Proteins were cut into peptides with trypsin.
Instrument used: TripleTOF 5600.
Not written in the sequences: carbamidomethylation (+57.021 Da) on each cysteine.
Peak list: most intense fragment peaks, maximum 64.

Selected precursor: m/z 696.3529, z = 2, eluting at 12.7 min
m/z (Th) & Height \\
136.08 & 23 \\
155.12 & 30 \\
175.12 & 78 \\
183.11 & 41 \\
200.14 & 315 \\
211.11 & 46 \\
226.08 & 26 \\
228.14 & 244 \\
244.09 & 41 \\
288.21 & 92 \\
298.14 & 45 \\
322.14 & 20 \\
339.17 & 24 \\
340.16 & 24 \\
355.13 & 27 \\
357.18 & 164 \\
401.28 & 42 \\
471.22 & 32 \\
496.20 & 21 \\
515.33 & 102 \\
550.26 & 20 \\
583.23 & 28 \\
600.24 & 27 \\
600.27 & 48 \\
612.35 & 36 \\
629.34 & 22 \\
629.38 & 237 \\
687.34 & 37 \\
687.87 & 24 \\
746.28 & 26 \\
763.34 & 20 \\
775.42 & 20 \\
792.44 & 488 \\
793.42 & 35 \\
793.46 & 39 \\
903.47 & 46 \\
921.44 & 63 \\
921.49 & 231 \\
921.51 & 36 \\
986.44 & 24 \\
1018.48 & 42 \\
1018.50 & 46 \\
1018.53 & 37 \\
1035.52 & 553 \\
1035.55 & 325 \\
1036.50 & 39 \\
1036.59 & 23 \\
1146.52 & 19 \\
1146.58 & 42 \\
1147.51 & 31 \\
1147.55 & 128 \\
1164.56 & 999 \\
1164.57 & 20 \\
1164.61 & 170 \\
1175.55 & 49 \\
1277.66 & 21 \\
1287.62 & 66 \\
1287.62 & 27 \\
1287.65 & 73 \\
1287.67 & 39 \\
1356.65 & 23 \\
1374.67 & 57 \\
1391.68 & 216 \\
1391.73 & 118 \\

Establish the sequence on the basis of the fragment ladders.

Precursor: m/z 696.3529; charge: 2+; neutral mass: 1390.691 Da.

Stepping through the y ions from the C-terminus, beginning from water plus a proton (19.018):
y1 175.12: +156.10 = R
y2 288.21: +113.09 = L/I
y3 401.28: +113.07 = L/I
y4 515.33: +114.05 = N
y5 629.38: +114.05 = N
y6 792.44: +163.06 = Y
y7 921.49: +129.05 = E
y8 1035.52: +114.03 = N
y9 1164.56: +129.04 = E
How far from the last y ion to MH+? 227.14 = a gap that fits A + R, or L/I + N, or Q + V (order open)

The b series goes from the N-terminus, and its starting value is a proton (1.007):
b2 228.14: +227.13 = a gap that fits A + R, or L/I + N, or Q + V (order open)
b3 357.18: +129.04 = E
b4 471.22: +114.04 = N
b5 600.27: +129.05 = E
b6 763.34: +163.07 = Y

Partial sequence: <gap 227.13>ENEYNNLLR. L stands for leucine or isoleucine, which have the same mass.

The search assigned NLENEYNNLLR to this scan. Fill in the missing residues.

The gap of 227.13 is NL, calculated 227.127.
Peptide mass: 1390.684 Da (calculated).

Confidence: 99%
Annotation: y1 175.12, y2 288.21, y3 401.28, y4 515.33, y5 629.38, y6 792.44, y7 921.49, y8 1035.52, y9 1164.56, y10 1277.66, b2 228.14, b3 357.18, b4 471.22, b5 600.27, b6 763.34, y5-17 612.35, y6-17 775.42, y7-18 903.47, y8-17 1018.50, y9-18 1146.58, y9-17 1147.55, b2-17 211.11, b3-18 339.17, b3-17 340.16, b5-17 583.23, a2 200.14, precursor-18^2+ 687.34, int. EN-18 226.08, int. EN 244.09, imm. Y 136.08